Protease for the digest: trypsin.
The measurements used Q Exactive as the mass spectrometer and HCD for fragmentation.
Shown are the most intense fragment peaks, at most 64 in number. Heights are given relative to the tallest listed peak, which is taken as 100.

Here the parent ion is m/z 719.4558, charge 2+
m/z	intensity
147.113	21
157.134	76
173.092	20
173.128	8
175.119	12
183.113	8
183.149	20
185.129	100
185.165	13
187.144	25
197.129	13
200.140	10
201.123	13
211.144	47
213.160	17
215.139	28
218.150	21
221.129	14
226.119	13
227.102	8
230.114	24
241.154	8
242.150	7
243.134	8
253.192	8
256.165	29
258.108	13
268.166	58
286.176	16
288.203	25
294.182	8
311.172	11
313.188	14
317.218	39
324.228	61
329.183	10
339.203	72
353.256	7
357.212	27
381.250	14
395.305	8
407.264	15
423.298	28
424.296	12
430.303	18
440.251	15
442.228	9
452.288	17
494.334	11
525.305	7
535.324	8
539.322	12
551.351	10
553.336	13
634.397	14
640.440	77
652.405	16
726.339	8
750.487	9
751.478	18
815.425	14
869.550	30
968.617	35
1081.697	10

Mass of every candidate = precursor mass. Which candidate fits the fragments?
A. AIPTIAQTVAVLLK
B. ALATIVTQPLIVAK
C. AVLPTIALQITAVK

Answer: B
b and y ions that find a matching peak: 2 for A, 11 for B and 4 for C.

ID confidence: 0.99
Matched peaks: y1+ at 147.113, a2+ at 157.134, int(AT) at 173.092, int(PL-CO) at 183.149, b2+ at 185.129, int(IV-CO) at 185.165, int(TI-CO) at 187.144, int(TI-H2O) at 197.129, y2-H2O+ at 200.140, y2-NH3+ at 201.123, int(PL) at 211.144, int(IV) at 213.160, int(TI) at 215.139, y2+ at 218.150, int(QP) at 226.119, int(TQ) at 230.114, b3+ at 256.165, int(LAT-H2O) at 268.166, int(LAT) at 286.176, int(VTQ-H2O) at 311.172, y3+ at 317.218, int(PLI) at 324.228, int(VTQ) at 329.183, b4-H2O+ at 339.203, b4+ at 357.212, int(PLIV) at 423.298, y4+ at 430.303, int(TQPL) at 440.251, b5-H2O+ at 452.288, int(PLIVA) at 494.334, b6-H2O+ at 551.351, y6+ at 640.440, b7-H2O+ at 652.405, y7-NH3+ at 751.478, y8+ at 869.550, y9+ at 968.617, y10+ at 1081.697